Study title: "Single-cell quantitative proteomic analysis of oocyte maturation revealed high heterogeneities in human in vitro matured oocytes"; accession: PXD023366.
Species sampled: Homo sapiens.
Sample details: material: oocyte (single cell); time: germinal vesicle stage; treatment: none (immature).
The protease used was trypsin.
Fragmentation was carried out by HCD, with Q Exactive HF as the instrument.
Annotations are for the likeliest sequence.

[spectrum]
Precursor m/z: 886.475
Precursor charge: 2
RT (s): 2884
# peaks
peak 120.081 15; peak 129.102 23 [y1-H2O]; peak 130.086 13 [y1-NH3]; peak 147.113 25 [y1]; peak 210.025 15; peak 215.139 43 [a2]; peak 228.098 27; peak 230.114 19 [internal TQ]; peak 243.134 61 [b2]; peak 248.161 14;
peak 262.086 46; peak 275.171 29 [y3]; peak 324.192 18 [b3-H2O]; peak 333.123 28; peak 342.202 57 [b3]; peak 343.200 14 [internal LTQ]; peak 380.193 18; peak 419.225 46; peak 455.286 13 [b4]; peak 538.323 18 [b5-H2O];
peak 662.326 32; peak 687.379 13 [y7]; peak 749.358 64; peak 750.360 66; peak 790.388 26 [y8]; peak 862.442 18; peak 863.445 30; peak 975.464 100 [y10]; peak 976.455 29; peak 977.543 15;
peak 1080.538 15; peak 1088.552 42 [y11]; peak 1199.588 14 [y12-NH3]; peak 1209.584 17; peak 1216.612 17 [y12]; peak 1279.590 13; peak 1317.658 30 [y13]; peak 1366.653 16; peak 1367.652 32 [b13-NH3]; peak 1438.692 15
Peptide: EIVLTQIGQCGNQIGAK
Conf.: very strong, 99%
Chemical formula: C75H130N22O25S | Intensity explained: 53% | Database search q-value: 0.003 | Source protein: Tubulin beta-8 chain (TUBB8, Q3ZCM7) | Taxon: Homo sapiens | Observed mass: 1770.935 Da